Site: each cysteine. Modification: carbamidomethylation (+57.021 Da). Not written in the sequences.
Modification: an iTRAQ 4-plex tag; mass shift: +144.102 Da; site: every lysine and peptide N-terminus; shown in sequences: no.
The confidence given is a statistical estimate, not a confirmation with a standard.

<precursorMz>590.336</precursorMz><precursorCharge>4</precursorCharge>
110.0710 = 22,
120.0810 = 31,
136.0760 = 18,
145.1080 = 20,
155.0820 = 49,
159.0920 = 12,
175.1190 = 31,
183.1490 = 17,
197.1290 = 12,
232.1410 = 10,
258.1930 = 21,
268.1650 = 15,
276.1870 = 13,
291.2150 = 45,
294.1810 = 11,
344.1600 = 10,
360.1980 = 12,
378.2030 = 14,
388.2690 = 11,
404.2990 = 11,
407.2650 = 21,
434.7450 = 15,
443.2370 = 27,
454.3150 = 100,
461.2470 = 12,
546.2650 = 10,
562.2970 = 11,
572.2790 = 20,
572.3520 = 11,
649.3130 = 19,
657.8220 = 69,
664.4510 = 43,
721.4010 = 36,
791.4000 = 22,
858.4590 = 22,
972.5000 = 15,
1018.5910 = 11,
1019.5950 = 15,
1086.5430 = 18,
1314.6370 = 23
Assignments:
mz,ion
175.1190,y1 +R
721.4010,y6
858.4590,y7 +H
972.5000,y8 +N
1086.5430,y9 +N
1314.6370,y11 +PM
657.8220,y11++
791.4000,y14++ +PGL
258.1930,b1 +I
454.3150,b3 +PV
664.4510,b5 +PI
649.3130,y11-NH3++
155.0820,int PG
197.1290,int PV
268.1650,int LPG
294.1810,int PVP
407.2650,int PVPI
110.0710,H immonium
136.0760,Y immonium
145.1080,whole tag
ID: IPVPILPGLPMNNHGNYIVR
Estimated confidence: very high, 99%
Elemental formula: C106[13C]3H176N29[15N]O26S
Explained intensity: 65%
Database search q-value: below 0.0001
Source protein: Electron transfer flavoprotein-ubiquinone oxidoreductase, mitochondrial (Etfdh, Q921G7)
Precursor neutral mass: 2357.315 Da
Residues whose order the peaks leave open: P2-V3, P4-I5, P7-L9, P10-M11, G15-V19

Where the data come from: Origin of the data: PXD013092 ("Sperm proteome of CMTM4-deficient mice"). The sample comes from Mus musculus. Sample conditions: material: sperm; itraq mix: Cmtm4 knockout and wild type. Digested with trypsin. Which instrument? Q Exactive.